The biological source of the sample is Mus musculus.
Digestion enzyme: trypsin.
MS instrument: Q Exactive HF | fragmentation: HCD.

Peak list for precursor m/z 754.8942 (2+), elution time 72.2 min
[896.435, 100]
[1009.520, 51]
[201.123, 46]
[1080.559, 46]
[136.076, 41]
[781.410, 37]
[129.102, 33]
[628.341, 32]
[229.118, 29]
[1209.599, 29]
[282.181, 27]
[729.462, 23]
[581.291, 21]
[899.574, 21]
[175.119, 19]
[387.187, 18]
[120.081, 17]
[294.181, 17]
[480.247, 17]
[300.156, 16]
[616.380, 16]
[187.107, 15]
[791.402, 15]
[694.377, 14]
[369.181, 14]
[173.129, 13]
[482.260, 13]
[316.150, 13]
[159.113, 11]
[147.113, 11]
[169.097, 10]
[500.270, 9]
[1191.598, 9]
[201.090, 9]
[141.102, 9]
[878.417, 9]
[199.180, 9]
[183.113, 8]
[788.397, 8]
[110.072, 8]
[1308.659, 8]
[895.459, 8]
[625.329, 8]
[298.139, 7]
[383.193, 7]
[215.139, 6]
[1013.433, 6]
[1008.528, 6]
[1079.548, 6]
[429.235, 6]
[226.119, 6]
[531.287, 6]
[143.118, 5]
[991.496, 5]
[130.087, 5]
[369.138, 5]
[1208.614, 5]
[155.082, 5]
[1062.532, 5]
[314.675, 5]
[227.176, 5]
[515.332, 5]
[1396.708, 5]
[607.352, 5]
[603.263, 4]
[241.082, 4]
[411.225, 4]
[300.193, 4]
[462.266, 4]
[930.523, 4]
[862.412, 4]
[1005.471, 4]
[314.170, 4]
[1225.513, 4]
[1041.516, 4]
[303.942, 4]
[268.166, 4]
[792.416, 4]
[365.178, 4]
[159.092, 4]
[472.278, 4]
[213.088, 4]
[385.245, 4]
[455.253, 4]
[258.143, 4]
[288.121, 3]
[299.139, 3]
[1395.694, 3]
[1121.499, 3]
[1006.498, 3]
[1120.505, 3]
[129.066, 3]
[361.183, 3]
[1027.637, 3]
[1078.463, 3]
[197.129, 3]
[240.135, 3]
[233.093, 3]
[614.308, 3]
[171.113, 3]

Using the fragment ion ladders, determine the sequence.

Precursor (2+) at m/z 754.8942: neutral mass 1507.774 Da.

y ions: C-terminus first, starting mass water plus a proton (19.018):
y1 147.113: +128.095 = K
y2 294.181: +147.068 = F
y 480.247: +186.066 = possibly W, or A + D, or E + G
y 581.291: +101.044 = T
y 694.377: +113.086 = L/I
y 781.410: +87.033 = S
y 896.435: +115.025 = perhaps D
y 1009.520: +113.085 = L/I
y 1080.559: +71.039 = A
y 1209.599: +129.040 = E
y 1308.659: +99.060 = V
y 1395.694: +87.035 = S
Whole peptide (MH+) minus the last y ion: 113.09 = L/I

We read the b series from the N-terminus, starting from a proton (1.007):
b2 201.123: +200.116 = possibly L/I + S, or T + V
b3 300.193: +99.070 = V
b4 429.235: +129.042 = E
b5 500.270: +71.035 = A

Result: LSVEAL{115.025}SLT{186.066}FK, incomplete where a mass is shown. Any L could be I.

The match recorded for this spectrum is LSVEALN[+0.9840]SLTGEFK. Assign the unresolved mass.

115.025 = N[+0.9840] (calculated 115.027)
186.066 = GE (calculated 186.064)
Its calculated mass is 1507.777 Da, and the precursor gives 1507.774.

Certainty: 99%
Fragment matches:
y1 +K: 147.11
y2 +F: 294.18
y4 +GE: 480.25
y5 +T: 581.29
y6 +L: 694.38
y7 +S: 781.41
y8 +N[+0.9840]: 896.44
y9 +L: 1009.52
y10 +A: 1080.56
y11 +E: 1209.60
y12 +V: 1308.66
y13 +S: 1395.69
b2 +LS: 201.12
b3 +V: 300.19
b4 +E: 429.24
b5 +A: 500.27
y1-H2O: 129.10
y1-NH3: 130.09
y8-H2O: 878.42
y11-H2O: 1191.60
b2-H2O: 183.11
b3-H2O: 282.18
b4-H2O: 411.23
b5-H2O: 482.26
a2: 173.13
a5: 472.28
int(SV-CO): 159.11
int(SV-H2O): 169.10
int(SV): 187.11
int(LT-H2O): 197.13
int(LT): 215.14
int(VE): 229.12
int(TGE): 288.12
int(SVE-H2O): 298.14
int(VEA): 300.16
int(EAL): 314.17
int(SVE): 316.15
int(SVEA): 387.19
immonium F: 120.08
y13 isotope: 1396.71